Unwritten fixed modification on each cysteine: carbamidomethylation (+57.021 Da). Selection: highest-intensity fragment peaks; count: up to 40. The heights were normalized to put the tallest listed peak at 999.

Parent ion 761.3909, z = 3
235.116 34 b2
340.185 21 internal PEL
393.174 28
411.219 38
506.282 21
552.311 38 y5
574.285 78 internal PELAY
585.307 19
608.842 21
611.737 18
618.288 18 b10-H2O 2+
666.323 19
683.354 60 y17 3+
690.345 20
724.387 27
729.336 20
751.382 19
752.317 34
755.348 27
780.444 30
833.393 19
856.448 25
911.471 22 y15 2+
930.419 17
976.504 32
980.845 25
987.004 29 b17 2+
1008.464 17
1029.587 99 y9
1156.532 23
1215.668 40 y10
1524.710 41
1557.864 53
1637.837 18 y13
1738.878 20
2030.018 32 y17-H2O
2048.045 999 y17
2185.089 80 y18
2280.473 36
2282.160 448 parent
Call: PHPELAYCVWHIQVGKGYK (0.90)
Formula: C107H156N28O26S | Calculated monoisotopic mass: 2281.1466 Da | Error: +1.9 ppm | Intensity explained: 76% | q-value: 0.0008 | Source protein: CUB and zona pellucida-like domain-containing protein 1 (Cuzd1, P70412) | Species: Mus musculus | Stretches of unproven order: P3-E4, L5-A6, Y7-V9, H11-V14, G15-G17, Y18-K19

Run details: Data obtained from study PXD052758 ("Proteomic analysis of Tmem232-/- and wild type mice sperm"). The sample analysed here came from Mus musculus. Recorded for this sample: material: sperm from caudal epididymis; time: 8 weeks old; multiplexed genotypes: Tmem232 knockout and wild type. Proteins were proteolysed with trypsin. Note that the instrument was timsTOF Pro. Fragment peaks have been charge-reduced to 1+ wherever their charge could be determined.